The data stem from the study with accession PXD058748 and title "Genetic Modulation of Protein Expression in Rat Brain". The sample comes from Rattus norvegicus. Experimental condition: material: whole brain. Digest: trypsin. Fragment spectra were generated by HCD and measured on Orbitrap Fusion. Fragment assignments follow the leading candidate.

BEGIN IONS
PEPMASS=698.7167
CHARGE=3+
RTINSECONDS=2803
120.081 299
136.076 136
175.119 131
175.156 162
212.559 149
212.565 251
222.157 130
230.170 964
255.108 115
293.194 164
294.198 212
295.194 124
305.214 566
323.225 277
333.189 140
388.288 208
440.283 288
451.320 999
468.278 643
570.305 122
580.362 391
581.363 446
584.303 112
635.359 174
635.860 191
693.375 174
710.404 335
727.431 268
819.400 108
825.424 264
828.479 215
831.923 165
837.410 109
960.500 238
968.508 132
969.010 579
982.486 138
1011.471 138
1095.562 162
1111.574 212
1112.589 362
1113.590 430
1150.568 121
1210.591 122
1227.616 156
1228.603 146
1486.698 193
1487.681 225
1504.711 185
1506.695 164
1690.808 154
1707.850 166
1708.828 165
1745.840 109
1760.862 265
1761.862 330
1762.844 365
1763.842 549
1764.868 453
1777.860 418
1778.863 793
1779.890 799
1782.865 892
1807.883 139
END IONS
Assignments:
m/z 120.081: immonium F
m/z 136.076: immonium Y
m/z 305.214: cleaved tag
m/z 440.283: a1
m/z 451.320: y1
m/z 468.278: b1
m/z 580.362: y2
m/z 581.363: b2
m/z 584.303: b7²⁺
m/z 635.359: y8²⁺
m/z 635.860: y8²⁺ iso1
m/z 710.404: b3
m/z 727.431: y3
m/z 825.424: b4
m/z 828.479: y4
m/z 1150.568: b7-NH3
Proposed peptide: (+304.21)-YLEDRGEVTFEK(+304.21)
Confidence: 0.99
PTMs: a TMTpro tag on the N-terminus and a TMTpro tag on K12; Molecular formula: C82[13C]14H150N18[15N]4O29; Monoisotopic mass: 2093.1290 Da; Intensity explained: 30%; Bond coverage: 9 of 11; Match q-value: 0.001; Taxon: Rattus norvegicus